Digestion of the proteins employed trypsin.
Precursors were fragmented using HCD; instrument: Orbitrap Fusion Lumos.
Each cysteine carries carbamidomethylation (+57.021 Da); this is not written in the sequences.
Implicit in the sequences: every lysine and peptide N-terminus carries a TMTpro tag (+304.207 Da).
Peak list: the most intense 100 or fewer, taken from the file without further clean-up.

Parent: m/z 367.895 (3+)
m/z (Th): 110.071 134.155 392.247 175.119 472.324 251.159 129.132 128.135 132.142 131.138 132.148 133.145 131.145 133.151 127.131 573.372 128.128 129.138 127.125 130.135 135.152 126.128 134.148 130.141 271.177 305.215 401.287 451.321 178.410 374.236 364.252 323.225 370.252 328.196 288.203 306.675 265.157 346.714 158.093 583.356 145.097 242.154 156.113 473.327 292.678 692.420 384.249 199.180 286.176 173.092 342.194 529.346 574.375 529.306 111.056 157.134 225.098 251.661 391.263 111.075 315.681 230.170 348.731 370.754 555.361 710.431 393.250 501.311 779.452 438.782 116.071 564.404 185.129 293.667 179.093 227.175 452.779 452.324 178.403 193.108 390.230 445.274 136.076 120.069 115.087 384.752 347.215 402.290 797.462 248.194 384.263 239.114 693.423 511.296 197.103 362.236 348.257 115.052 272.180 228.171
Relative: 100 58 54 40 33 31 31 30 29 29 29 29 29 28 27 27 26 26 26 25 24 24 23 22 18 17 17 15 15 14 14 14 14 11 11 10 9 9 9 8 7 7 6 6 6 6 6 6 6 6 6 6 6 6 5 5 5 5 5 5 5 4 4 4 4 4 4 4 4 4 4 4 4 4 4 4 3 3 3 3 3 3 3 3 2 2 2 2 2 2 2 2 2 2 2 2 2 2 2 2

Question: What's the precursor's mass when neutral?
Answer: In daltons, 1100.663, from (m/z − 1.00728) × 3.

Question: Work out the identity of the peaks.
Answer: y1 +R = 175.119; y2 +L = 288.203; y3 +L = 401.287; y4 +A = 472.324; y5 +T = 573.372; y6 +H = 710.431; b1 +S = 392.247; b2 +H = 529.306; b2++ = 265.157; b3++ +T = 315.681; y1-NH3 = 158.093; y2-NH3 = 271.177; y3-NH3 = 384.263; y5-H2O = 555.361; y6-H2O = 692.420; y6-H2O++ = 346.714; b2-H2O = 511.296; b3-H2O++ = 306.675; b4-H2O++ = 342.194; a1 = 364.252; a2 = 501.311; int(TA-CO) = 145.097; int(AL-CO) = 157.134; int(TA) = 173.092; int(AL) = 185.129; int(LL-CO) = 199.180; int(LL) = 227.175; int(HT) = 239.114; int(TAL) = 286.176; immonium H = 110.071; whole tag = 305.215; reporter = 126.128; reporter = 127.125; reporter = 127.131; reporter = 128.128; reporter = 128.135; reporter = 129.132; reporter = 129.138; reporter = 130.135; reporter = 130.141; reporter = 131.138; reporter = 131.145; reporter = 132.142; reporter = 132.148; reporter = 133.145; reporter = 133.151; reporter = 134.148; reporter = 134.155; reporter = 135.152; immonium H isotope = 111.075; y2-NH3 isotope = 272.180; y6-H2O++ isotope = 347.215; b1 isotope = 393.250; y3 isotope = 402.290; y4 isotope = 473.327; y5 isotope = 574.375; y6-H2O isotope = 693.423

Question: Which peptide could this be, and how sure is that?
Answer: SHTALLR (prob. 99%)

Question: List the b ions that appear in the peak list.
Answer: b1, b2 and b3.